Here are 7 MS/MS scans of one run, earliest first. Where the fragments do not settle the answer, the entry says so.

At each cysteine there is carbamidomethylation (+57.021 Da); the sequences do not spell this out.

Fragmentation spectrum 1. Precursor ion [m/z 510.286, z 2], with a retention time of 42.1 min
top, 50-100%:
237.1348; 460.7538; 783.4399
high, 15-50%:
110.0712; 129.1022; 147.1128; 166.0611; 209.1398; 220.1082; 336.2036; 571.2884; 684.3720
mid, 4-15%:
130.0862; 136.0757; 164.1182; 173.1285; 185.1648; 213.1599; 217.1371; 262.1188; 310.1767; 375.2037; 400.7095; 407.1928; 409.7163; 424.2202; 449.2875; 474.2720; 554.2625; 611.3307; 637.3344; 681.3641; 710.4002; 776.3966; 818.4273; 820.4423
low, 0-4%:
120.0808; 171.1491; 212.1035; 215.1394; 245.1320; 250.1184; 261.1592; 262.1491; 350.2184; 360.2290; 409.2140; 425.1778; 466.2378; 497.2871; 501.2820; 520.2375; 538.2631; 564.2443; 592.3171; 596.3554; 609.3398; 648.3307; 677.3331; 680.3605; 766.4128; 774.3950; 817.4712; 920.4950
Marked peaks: y1+ = 147.11, y2+ = 310.18, y3+ = 424.22, y4+ = 571.29, y5+ = 684.37, y6+ = 783.44, y7+ = 920.50, y7++ = 460.75, b2+ = 237.13, b3+ = 336.20, b4+ = 449.29, b5+ = 596.36, b6+ = 710.40, y1-H2O+ = 129.10, y1-NH3+ = 130.09, y3-NH3+ = 407.19, y4-NH3+ = 554.26, y6-NH3+ = 766.41, a2+ = 209.14, prec-H2O++ = 501.28, int. VI-CO = 185.16, int. VI = 213.16, int. IF = 261.16, int. FN = 262.12, int. HVI = 350.22, int. VIF = 360.23, int. IFN = 375.20, int. VIFN = 474.27, int. HVIF = 497.29, int. IFNY = 538.26, immonium H = 110.07, immonium F = 120.08, immonium Y = 136.08
Interpretation: VHVIFNYK (99%)
Mods: none; Protein: Calreticulin (CALR, P27797)

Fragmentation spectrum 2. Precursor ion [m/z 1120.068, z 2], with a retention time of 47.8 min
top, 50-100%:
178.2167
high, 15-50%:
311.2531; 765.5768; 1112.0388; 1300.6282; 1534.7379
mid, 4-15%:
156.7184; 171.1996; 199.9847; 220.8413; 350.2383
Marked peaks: y11+ = 1300.63, y13+ = 1534.74
Interpretation: ILVNHQSFPNEENDVDKIK (60%)

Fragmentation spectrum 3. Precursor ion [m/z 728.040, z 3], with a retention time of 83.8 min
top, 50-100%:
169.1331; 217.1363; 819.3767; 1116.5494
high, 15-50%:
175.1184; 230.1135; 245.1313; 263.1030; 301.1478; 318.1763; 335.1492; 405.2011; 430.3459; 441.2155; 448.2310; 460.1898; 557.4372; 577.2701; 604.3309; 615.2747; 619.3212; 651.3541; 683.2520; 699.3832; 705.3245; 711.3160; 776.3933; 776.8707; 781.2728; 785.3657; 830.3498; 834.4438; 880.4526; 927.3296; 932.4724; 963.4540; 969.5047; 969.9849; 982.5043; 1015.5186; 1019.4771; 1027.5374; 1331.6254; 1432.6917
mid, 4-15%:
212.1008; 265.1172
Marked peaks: y1+ = 175.12, y2+ = 335.15, y3+ = 448.23, y4+ = 577.27, y5+ = 705.32, y6+ = 819.38, y7+ = 932.47, y8+ = 1019.48, y9+ = 1116.55, y11+ = 1331.63, y12+ = 1432.69, y13++ = 785.37, y17++ = 969.50, b2+ = 245.13, y13-NH3++ = 776.87, a2+ = 217.14
Interpretation: LMAALLHTNTPSINQELCR (99%)
Mods: only the fixed ones; Protein: Serine/threonine-protein phosphatase 6 regulatory subunit 2 (PPP6R2, O75170)

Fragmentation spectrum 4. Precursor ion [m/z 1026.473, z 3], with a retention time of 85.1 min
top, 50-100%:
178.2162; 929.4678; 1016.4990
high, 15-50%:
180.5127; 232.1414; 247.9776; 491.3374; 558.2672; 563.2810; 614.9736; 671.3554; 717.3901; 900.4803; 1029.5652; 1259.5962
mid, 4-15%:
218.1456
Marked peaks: y2+ = 232.14, y7+ = 717.39, y9+ = 929.47, y10+ = 1016.50, y12+ = 1259.60
Interpretation: VATMLQQQYDPQSQAEDQSPDSGDLLGR (60%)

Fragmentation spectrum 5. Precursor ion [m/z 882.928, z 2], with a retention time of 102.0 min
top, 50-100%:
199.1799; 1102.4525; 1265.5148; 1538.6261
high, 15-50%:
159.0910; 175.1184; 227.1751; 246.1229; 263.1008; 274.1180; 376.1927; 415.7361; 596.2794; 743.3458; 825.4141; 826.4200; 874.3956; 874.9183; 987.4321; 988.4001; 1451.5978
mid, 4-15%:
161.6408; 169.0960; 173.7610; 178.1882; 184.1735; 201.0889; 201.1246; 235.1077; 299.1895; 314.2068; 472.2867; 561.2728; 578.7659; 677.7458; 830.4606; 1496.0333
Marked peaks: y1+ = 175.12, y5+ = 561.27, y7+ = 830.46, y7++ = 415.74, y14++ = 825.41, b2+ = 263.10, b3+ = 376.19, a2+ = 235.11
Interpretation: DFLQAMNDIRPSAMR (90%)
Mods: none; Protein: ATPase family gene 2 protein homolog A (AFG2A, Q8NB90)

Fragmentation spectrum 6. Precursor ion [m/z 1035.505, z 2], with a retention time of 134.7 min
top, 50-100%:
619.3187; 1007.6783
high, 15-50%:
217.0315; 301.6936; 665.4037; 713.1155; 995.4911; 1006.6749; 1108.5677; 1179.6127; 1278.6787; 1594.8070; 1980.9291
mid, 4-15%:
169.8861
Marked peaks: y5+ = 619.32, y8+ = 995.49, y9+ = 1108.57, y10+ = 1179.61, y11+ = 1278.68
Interpretation: YNQAEWVALNYVPFAER (90%)
Mods: none; Protein: Isoform 3 of Protein MON2 homolog (MON2, Q7Z3U7-3)

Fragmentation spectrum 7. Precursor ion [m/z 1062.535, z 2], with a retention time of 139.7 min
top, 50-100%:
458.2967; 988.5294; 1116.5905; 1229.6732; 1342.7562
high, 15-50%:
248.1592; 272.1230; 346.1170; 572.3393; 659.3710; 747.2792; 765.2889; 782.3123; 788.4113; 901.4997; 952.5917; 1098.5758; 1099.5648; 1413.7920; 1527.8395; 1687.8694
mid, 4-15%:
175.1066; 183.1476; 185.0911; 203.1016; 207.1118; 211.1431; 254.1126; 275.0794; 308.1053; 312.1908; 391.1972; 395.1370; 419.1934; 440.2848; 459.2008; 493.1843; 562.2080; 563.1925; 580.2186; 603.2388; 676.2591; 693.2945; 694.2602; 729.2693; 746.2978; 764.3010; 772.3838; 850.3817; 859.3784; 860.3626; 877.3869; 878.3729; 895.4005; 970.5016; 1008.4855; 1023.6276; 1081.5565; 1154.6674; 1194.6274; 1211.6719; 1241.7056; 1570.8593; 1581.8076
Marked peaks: y2+ = 248.16, y4+ = 458.30, y5+ = 572.34, y6+ = 659.37, y7+ = 788.41, y8+ = 901.50, y9+ = 988.53, y10+ = 1116.59, y11+ = 1229.67, y12+ = 1342.76, y13+ = 1413.79, y14+ = 1527.84, y15+ = 1687.87, b2+ = 203.10, b7+ = 782.31, b8+ = 895.40, b9+ = 1008.49, y4-H2O+ = 440.28, y10-H2O+ = 1098.58, y10-NH3+ = 1099.56, y11-H2O+ = 1211.67, b2-H2O+ = 185.09, b3-H2O+ = 272.12, b4-H2O+ = 419.19, b7-H2O+ = 764.30, b7-NH3+ = 765.29, b8-H2O+ = 877.39, b8-NH3+ = 878.37, a2+ = 175.11, int. PL-CO = 183.15, int. PL = 211.14, int. CN = 275.08, int. FC = 308.11, int. PLT = 312.19, int. CNA = 346.12, int. SFC = 395.14, int. CNAL = 459.20, int. FCNA = 493.18
Interpretation: TTSFCNALIQSLESNPLTK (99%)
Mods: only the fixed ones; Protein: Retinal-specific phospholipid-transporting ATPase ABCA4 (ABCA4, P78363)
Probably co-isolated: LALQQDLTSMAPGLVIQAVR/2 at m/z 1062.59, with y9+ = 952.59, y10+ = 1023.63, y11+ = 1154.67, y12+ = 1241.71, y15+ = 1570.86

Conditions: Organism of origin: Homo sapiens. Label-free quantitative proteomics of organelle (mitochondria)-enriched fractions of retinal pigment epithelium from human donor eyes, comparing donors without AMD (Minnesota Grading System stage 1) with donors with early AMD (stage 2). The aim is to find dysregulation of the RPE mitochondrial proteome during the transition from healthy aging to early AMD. Sample details: material: retinal pigment epithelium, organelle-enriched fraction; clinical group: no AMD (Minnesota Grading System stage 1). enzyme=trypsin. The instrument was Orbitrap Fusion Lumos.